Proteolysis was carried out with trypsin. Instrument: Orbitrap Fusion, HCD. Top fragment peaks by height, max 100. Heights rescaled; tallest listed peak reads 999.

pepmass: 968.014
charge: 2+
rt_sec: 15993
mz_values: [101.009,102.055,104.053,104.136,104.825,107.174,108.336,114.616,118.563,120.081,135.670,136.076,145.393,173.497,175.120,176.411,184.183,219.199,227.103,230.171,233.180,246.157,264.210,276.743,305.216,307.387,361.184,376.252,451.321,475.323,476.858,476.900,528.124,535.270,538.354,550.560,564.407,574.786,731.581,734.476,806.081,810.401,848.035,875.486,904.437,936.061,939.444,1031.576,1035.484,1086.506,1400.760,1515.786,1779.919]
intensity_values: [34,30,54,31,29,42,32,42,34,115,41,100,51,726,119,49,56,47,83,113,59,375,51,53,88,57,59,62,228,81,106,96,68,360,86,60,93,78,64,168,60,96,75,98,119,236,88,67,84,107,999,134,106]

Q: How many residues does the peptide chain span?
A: 15 residues long.

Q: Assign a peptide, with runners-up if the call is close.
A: [+304.2071]-DDPSGQMLLLLSDAR
Confidence: high, 99%

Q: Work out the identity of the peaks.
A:
y1 175.120
y2 246.157
y3 361.184
y13 1400.760
y14 1515.786
b2 535.270
b6 904.437
b7 1035.484
immonium M 104.053
intact tag 305.216